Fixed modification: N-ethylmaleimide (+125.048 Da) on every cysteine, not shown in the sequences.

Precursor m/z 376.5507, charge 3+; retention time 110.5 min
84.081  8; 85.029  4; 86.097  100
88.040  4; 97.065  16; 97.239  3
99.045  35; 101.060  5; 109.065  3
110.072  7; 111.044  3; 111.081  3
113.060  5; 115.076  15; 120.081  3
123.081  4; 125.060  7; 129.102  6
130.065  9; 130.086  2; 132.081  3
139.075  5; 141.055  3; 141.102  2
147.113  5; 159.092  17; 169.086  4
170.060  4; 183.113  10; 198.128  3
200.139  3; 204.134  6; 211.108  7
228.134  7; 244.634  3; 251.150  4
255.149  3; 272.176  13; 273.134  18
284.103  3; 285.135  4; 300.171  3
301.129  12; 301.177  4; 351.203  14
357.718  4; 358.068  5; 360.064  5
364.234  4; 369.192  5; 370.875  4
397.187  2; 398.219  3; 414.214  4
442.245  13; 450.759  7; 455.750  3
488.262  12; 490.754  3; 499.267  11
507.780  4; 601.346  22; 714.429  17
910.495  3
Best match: LNWILHFGK
Est. probability: 99%
Theoretical neutral mass: 1126.6287 Da | Precursor error: +1.3 ppm | Share of listed intensity explained: 67% | Cleavages seen: 8 of 8 | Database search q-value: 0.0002 | Organism: Drosophila melanogaster | Observed mass: 1126.630 Da | Order taken from the database: none
Identified fragments: 84.081 (immonium K-NH3) | 86.097 (immonium L/I) | 110.072 (immonium H) | 120.081 (immonium F) | 129.102 (y1-H2O) | 130.086 (y1-NH3) | 147.113 (y1) | 159.092 (immonium W) | 200.139 (a2) | 204.134 (y2) | 211.108 (b2-NH3) | 228.134 (b2) | 244.634 (y4²⁺) | 251.150 (int. LH) | 272.176 (int. WI-CO) | 273.134 (int. NW-CO) | 285.135 (int. HF) | 300.171 (int. WI) | 301.129 (int. NW) | 301.177 (y5²⁺) | 351.203 (y3) | 357.718 (y6²⁺) | 364.234 (int. ILH) | 370.875 (prec-NH3³⁺) | 397.187 (b3-NH3) | 398.219 (int. LHF) | 414.214 (b3) | 442.245 (y7-NH3²⁺) | 450.759 (y7²⁺) | 488.262 (y4) | 499.267 (y8-NH3²⁺) | 507.780 (y8²⁺) | 601.346 (y5) | 714.429 (y6)

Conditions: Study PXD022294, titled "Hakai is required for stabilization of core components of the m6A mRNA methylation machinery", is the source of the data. The sample was sourced from Drosophila melanogaster. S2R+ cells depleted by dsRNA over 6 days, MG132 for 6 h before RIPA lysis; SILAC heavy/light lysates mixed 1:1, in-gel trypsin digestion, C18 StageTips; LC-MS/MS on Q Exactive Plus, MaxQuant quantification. Recorded for this sample: strain: S2R+; material: cells; silac mix: Hakai knockdown (heavy) vs lacZ control knockdown (light), forward. Proteolytic enzyme: trypsin. How were the spectra acquired? On Q Exactive Plus, using HCD.